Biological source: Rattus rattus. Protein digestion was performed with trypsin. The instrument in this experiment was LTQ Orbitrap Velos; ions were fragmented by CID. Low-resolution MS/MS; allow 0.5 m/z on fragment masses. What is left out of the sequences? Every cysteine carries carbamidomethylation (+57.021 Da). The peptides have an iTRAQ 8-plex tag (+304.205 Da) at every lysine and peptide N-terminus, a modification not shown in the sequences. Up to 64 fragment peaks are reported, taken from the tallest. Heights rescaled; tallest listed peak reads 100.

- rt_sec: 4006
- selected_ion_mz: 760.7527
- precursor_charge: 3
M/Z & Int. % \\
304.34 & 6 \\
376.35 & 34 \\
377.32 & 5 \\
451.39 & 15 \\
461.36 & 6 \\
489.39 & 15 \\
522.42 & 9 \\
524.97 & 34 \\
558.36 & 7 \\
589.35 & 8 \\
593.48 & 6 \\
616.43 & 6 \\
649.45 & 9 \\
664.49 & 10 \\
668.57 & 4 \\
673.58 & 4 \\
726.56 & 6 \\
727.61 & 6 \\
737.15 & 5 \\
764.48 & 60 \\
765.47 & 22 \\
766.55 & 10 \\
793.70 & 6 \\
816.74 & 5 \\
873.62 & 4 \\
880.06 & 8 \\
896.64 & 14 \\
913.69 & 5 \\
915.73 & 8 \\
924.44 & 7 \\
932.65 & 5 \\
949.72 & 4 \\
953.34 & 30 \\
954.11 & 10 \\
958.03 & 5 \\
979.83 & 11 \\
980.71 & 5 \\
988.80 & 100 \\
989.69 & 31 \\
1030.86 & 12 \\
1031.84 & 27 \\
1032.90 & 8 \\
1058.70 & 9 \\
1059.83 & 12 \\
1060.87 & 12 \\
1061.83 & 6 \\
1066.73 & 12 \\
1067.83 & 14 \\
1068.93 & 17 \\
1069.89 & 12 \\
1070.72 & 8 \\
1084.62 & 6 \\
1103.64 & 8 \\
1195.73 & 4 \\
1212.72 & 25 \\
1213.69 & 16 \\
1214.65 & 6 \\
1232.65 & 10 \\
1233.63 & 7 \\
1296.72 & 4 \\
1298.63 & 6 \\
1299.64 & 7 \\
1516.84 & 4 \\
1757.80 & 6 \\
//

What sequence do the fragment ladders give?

Precursor m/z 760.7527 at 3+ works out to 2279.236 Da neutral mass.

The y series goes from the C-terminus, and its starting value is water plus a proton (19.018):
y1 451.39: +432.37 = K(+304.21)
y2 522.42: +71.03 = A
y3 593.48: +71.06 = A
y4 664.49: +71.01 = A
y6 949.72: +285.23 = possibly E + R, or V + W (order not shown)
y 1516.84: +567.12 = unidentified residues
Last y -> MH+ (whole peptide): 763.40 = unidentified residues

b series, N-terminal end first, starting from the mass of a proton (1.007):
b1 376.35: +375.34 = A with the terminal +304.21
b2 489.39: +113.04 = L/I
b3 649.45: +160.06 = C(+57.02)
b4 764.48: +115.03 = D
b 1103.64: +339.16 = unidentified residues
b 1232.65: +129.01 = E

The complement of y 949.72 lies 98.88 from b 1232.65: V

Result: ALCD[gap 339.16]EV[gap 285.23]AAAK, incomplete where a mass is shown. Leu and Ile weigh the same, so both are written L.

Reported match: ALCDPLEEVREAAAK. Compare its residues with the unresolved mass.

Gap 339.16 -> PLE (339.179)
Gap 285.23 -> RE (285.144)
Peptide mass: 2279.240 Da (calculated).

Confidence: very strong, 99%
Fragment ions:
451.39 y(1)
522.42 y(2)
593.48 y(3)
664.49 y(4)
949.72 y(6)
524.97 y(7)++
589.35 y(8)++
1516.84 y(11)
816.74 y(12)++
896.64 y(13)++
953.34 y(14)++
376.35 b(1)
489.39 b(2)
649.45 b(3)
764.48 b(4)
1103.64 b(7)
1232.65 b(8)
880.06 b(13)++
915.73 b(14)++
932.65 y(6)-NH3
461.36 a(2)
377.32 b(1) isotope
765.47 b(4) isotope
1233.63 b(8) isotope